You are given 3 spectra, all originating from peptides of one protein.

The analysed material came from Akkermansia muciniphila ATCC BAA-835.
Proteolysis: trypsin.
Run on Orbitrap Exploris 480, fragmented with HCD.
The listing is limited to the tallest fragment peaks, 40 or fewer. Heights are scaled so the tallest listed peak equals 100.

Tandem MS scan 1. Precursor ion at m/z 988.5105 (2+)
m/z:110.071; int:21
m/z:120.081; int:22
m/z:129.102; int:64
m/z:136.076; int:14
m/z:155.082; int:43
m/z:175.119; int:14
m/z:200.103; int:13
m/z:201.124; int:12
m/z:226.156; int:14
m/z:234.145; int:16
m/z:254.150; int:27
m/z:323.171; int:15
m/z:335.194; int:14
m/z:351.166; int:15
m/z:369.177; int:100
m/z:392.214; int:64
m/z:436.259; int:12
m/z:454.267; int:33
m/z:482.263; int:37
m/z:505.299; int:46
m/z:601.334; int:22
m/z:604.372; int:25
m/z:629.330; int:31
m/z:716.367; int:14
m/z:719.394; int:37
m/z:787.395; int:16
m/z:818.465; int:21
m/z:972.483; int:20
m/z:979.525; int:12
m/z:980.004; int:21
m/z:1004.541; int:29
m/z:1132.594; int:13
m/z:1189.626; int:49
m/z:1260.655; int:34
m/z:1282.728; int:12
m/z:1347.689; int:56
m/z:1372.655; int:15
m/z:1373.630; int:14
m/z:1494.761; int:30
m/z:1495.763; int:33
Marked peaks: 120.081 = immonium F; 129.102 = y1-H2O; 155.082 = b2; 226.156 = a3; 234.145 = y2; 254.150 = b3; 335.194 = y3; 351.166 = b4-H2O; 369.177 = b4; 392.214 = y4; 454.267 = a5; 482.263 = b5; 505.299 = y5; 601.334 = a6; 604.372 = y6; 629.330 = b6; 716.367 = b7; 719.394 = y7; 787.395 = b8; 818.465 = y8; 972.483 = b10; 980.004 = prec-NH3 2+; 1004.541 = y9; 1132.594 = y10; 1189.626 = y11; 1260.655 = y12; 1347.689 = y13; 1372.655 = b13; 1494.761 = y14; 1495.763 = y14 iso1
Peptide: PGVDLFSAGQWVDVIGTSK
Chance of being right: 99%

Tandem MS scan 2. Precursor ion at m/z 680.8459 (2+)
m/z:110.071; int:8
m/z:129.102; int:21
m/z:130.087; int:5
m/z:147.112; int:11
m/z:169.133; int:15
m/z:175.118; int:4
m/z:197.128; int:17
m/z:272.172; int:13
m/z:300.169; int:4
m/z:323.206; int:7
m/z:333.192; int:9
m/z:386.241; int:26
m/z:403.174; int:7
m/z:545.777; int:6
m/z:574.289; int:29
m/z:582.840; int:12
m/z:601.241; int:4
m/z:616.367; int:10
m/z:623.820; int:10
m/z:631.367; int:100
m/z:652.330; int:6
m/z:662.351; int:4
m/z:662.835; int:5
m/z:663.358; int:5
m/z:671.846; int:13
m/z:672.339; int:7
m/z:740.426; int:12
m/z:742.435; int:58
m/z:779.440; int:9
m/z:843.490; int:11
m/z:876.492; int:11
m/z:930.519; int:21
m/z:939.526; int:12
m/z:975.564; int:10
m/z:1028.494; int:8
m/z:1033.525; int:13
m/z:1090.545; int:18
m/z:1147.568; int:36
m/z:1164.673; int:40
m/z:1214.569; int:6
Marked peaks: 129.102 = y1-H2O; 130.087 = y1-NH3; 147.112 = y1; 333.192 = y2; 545.777 = y10 2+; 574.289 = y11 2+; 601.241 = b8-H2O; 623.820 = y12 2+; 652.330 = y13 2+; 742.435 = y6; 843.490 = y7; 930.519 = y8; 1028.494 = b12; 1033.525 = y9; 1090.545 = y10; 1147.568 = y11; 1214.569 = b13
Peptide: GGVGGCSTPGRVWK
Chance of being right: 99%

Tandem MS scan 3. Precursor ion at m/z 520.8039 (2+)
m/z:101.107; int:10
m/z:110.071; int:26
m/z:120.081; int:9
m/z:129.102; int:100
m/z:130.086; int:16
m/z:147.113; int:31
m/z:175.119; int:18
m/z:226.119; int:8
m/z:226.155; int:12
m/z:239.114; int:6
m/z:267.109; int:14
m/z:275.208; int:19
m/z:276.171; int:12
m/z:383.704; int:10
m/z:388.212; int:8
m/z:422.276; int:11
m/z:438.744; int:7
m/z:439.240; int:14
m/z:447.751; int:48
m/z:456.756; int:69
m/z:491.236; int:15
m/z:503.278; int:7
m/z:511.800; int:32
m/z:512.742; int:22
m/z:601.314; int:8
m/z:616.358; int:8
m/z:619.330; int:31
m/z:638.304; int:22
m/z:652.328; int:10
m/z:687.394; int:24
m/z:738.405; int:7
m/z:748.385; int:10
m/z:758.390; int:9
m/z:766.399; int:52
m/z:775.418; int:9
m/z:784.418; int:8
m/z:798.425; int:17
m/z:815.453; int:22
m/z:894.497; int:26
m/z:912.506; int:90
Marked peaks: 101.107 = a1; 110.071 = immonium H; 120.081 = immonium F; 129.102 = y1-H2O; 130.086 = y1-NH3; 147.113 = y1; 226.119 = int(PQ); 226.155 = b2; 275.208 = y2; 276.171 = int(FK); 383.704 = b7 2+; 422.276 = y3; 438.744 = b8-H2O 2+; 439.240 = b8-NH3 2+; 447.751 = b8 2+; 456.756 = y8 2+; 491.236 = int(PQAGH); 511.800 = prec-H2O 2+; 601.314 = b6-H2O; 616.358 = y5; 619.330 = b6; 638.304 = int(PQAGHF); 687.394 = y6; 738.405 = a7; 748.385 = b7-H2O; 766.399 = b7; 798.425 = y7-NH3; 815.453 = y7; 894.497 = b8; 912.506 = y8
Peptide: KPQAGHFKK
Chance of being right: 99%

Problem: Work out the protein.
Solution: Large ribosomal subunit protein uL3 (rplC, B2UMU0).

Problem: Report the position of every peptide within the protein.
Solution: KPQAGHFKK (64-72), PGVDLFSAGQWVDVIGTSK (99-117), GGVGGCSTPGRVWK (146-159).

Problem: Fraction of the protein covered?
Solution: Coverage: 42 of 211 residues, 20%.